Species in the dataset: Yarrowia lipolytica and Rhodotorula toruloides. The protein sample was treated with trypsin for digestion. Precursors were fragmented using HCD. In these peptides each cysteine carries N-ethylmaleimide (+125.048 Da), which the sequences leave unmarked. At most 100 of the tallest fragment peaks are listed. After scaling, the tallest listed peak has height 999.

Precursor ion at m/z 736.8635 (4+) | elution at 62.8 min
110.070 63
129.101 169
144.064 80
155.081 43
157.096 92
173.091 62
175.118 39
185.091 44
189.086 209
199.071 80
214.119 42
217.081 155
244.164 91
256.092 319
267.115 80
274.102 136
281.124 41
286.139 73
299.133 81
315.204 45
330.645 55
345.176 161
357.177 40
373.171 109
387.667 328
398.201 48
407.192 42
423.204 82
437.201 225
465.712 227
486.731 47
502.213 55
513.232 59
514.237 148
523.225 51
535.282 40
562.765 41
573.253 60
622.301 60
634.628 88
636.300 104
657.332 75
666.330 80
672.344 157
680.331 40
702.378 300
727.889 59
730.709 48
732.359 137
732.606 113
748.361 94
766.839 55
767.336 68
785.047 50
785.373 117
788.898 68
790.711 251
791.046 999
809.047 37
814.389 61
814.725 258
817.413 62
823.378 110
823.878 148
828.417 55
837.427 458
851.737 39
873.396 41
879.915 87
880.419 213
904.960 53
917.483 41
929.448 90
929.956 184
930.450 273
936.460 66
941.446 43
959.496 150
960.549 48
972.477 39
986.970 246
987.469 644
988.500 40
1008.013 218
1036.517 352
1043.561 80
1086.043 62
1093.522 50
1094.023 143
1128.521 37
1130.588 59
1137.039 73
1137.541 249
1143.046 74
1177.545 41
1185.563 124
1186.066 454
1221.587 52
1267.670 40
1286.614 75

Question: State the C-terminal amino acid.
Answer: Arginine (R)

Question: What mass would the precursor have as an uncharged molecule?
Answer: Result 2943.425 Da; calc: (m/z − 1.00728) × 4.

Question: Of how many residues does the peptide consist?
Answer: The peptide is 27 residues long.

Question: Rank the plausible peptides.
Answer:
1. HGEAQHNVGPPFPPPDHSLLDPELTSR (confidence 0.99)

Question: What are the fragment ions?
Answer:
| m/z | ion |
|---|---|
| 175.118 | y1 |
| 702.378 | y6 |
| 817.413 | y7 |
| 1043.561 | y9 |
| 1130.588 | y10 |
| 1267.670 | y11 |
| 788.898 | y14^2 |
| 837.427 | y15^2 |
| 959.496 | y17^2 |
| 1008.013 | y18^2 |
| 672.344 | y18^3 |
| 1036.517 | y19^2 |
| 1086.043 | y20^2 |
| 936.460 | y26^3 |
| 523.225 | b5 |
| 330.645 | b6^2 |
| 387.667 | b7^2 |
| 873.396 | b8 |
| 437.201 | b8^2 |
| 465.712 | b9^2 |
| 514.237 | b10^2 |
| 562.765 | b11^2 |
| 636.300 | b12^2 |
| 634.628 | b18^3 |
| 748.361 | b21^3 |
| 828.417 | y15-18^2 |
| 732.359 | p-18^4 |
| 732.606 | p-17^4 |
| 407.192 | int. PPPD |
| 110.070 | H immonium |

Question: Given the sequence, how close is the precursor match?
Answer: The expected m/z is 736.8639, making the error -0.5 ppm.

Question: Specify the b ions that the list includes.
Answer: b5, b6, b7, b8, b9, b10, b11, b12, b18 and b21.